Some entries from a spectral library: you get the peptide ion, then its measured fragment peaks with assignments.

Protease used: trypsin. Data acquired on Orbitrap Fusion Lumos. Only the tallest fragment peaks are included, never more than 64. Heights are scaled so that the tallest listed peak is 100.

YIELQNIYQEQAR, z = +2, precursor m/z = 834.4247
147.113 → 38
149.355 → 16
157.133 → 17
159.091 → 17
173.128 → 16
175.119 → 64 <y1>
178.283 → 15
185.093 → 18
185.129 → 14
185.165 → 30
191.118 → 16
197.128 → 17
201.123 → 33
212.103 → 20
213.087 → 47
215.139 → 28
216.135 → 22
219.149 → 36
226.118 → 15
230.077 → 16
234.145 → 25
242.150 → 21
243.135 → 27
245.113 → 22
247.144 → 28
249.160 → 100 <a2>
258.146 → 21
272.172 → 19
277.155 → 42 <b2>
283.143 → 17
292.129 → 14
311.172 → 15
326.172 → 29
343.163 → 24
374.216 → 16 <y3>
406.199 → 39 <b3>
455.213 → 30
470.223 → 16
487.252 → 49
505.323 → 20
588.252 → 75
631.318 → 27 <y5>
737.342 → 27
740.406 → 39
746.381 → 15
794.381 → 83 <y6>
818.436 → 48
852.371 → 18
907.468 → 37 <y7>
917.496 → 18
1004.481 → 20 <y8-NH3>
1015.432 → 32
1021.503 → 84 <y8>
1045.549 → 25
1128.588 → 22
1132.540 → 25 <y9-NH3>
1149.565 → 67 <y9>
1178.500 → 40
1205.596 → 16
1261.535 → 20
1262.648 → 47 <y10>
1291.655 → 28
1374.666 → 15 <y11-NH3>
1391.687 → 53 <y11>
Posterior probability: 0.99

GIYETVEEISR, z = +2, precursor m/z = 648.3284
120.080 → 45
129.102 → 30
130.064 → 9
130.085 → 8
136.075 → 100 <imm(Y)>
143.117 → 41 <a2>
147.112 → 18
157.133 → 6
159.091 → 10
169.097 → 5
169.133 → 7
171.112 → 17 <b2>
173.128 → 14 <int(TV-CO)>
175.118 → 23 <y1>
183.112 → 5 <int(TV-H2O)>
183.148 → 5
185.164 → 7
187.143 → 6
191.117 → 5
197.128 → 5
199.180 → 11
200.138 → 5
201.123 → 16 <int(TV)>
213.087 → 5
215.139 → 7
228.134 → 5
229.117 → 6 <int(VE)>
233.164 → 8
242.150 → 5
245.126 → 5 <y2-NH3>
262.151 → 8 <y2>
265.118 → 19 <int(YE-CO)>
283.143 → 5
293.113 → 21 <int(YE)>
299.138 → 7
315.166 → 7
334.176 → 9 <b3>
375.234 → 9 <y3>
376.152 → 6 <int(YET-H2O)>
394.161 → 5 <int(YET)>
504.275 → 15 <y4>
603.295 → 5
615.311 → 6 <y5-H2O>
616.300 → 5 <y5-NH3>
633.321 → 45 <y5>
716.376 → 7
732.388 → 36 <y6>
741.370 → 7
748.374 → 5
789.412 → 6
815.429 → 8 <y7-H2O>
833.436 → 85 <y7>
850.426 → 7
864.444 → 5
869.427 → 10
904.441 → 6
944.468 → 16 <y8-H2O>
947.462 → 7
962.480 → 53 <y8>
982.510 → 11
1069.481 → 8
1099.524 → 5
1107.527 → 5 <y9-H2O>
1125.543 → 47 <y9>
Posterior probability: 0.99

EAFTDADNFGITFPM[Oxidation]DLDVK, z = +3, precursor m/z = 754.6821
157.134 → 9
159.077 → 12
159.091 → 26
171.112 → 15
173.092 → 25 <a2>
173.128 → 17
175.118 → 23
183.148 → 10
185.091 → 13
185.164 → 10
187.071 → 9
187.143 → 11
197.128 → 16
199.179 → 13
201.086 → 24 <b2>
201.122 → 26
212.102 → 10
213.087 → 13
213.160 → 14
215.138 → 13
221.129 → 30
226.118 → 9
227.104 → 9
227.176 → 14
228.134 → 14
240.135 → 11
242.149 → 13
246.181 → 24 <y2>
249.123 → 11
254.150 → 19
262.119 → 10
279.133 → 12
348.155 → 13 <b3>
361.208 → 11 <y3>
396.186 → 10
413.185 → 9
417.207 → 33 <y7(2+)>
431.189 → 16 <b4-H2O>
449.203 → 10 <b4>
473.206 → 13 <int(PM[Oxidation]DL)>
474.289 → 11 <y4>
524.235 → 34
546.215 → 13 <b5-H2O>
588.233 → 53 <int(PM[Oxidation]DLD)>
617.252 → 10 <b6-H2O>
641.259 → 11
726.366 → 13
736.351 → 14 <y6>
737.338 → 13
750.297 → 11 <b7>
769.406 → 62 <y7-CH4SO>
824.403 → 10
833.407 → 100 <y7>
916.447 → 14
917.421 → 10
962.480 → 10
965.501 → 21
980.469 → 26 <y8>
1017.518 → 26 <y9-CH4SO>
1081.521 → 34 <y9>
1187.613 → 10
1251.648 → 10
1252.661 → 12
1849.337 → 9
Posterior probability: 0.99

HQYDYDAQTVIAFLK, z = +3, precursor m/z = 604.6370
147.113 → 44 <y1>
173.129 → 16
175.120 → 25
183.150 → 38
185.093 → 21
185.165 → 25
186.088 → 11
199.182 → 14
201.124 → 17
211.145 → 26
213.088 → 17
213.161 → 14
217.135 → 16
233.166 → 11
245.130 → 15
260.198 → 25 <y2>
266.126 → 31 <b2>
279.101 → 10
299.174 → 29
310.178 → 26
326.174 → 23
332.199 → 19 <int(IAF)>
358.218 → 11
407.270 → 19 <y3>
429.192 → 13 <b3>
439.258 → 11
440.264 → 14
478.305 → 36 <y4>
500.232 → 10
531.287 → 23
544.221 → 51 <b4>
555.757 → 18
559.338 → 15
572.283 → 16
585.367 → 25
586.342 → 47
587.324 → 39
591.393 → 52 <y5>
595.378 → 14
635.309 → 10
670.338 → 19
690.462 → 30 <y6>
694.354 → 10
704.357 → 42
707.287 → 30 <b5>
736.354 → 14
766.445 → 15
767.428 → 11
791.513 → 49 <y7>
795.505 → 31
796.511 → 39
822.316 → 100 <b6>
832.403 → 11
833.401 → 21 <b14(2+)>
834.404 → 23
851.427 → 70
883.425 → 17
893.355 → 30 <b7>
898.401 → 13
964.513 → 42
977.588 → 12
996.509 → 28
1021.419 → 12 <b8>
1104.453 → 10 <b9-H2O>
Posterior probability: 0.99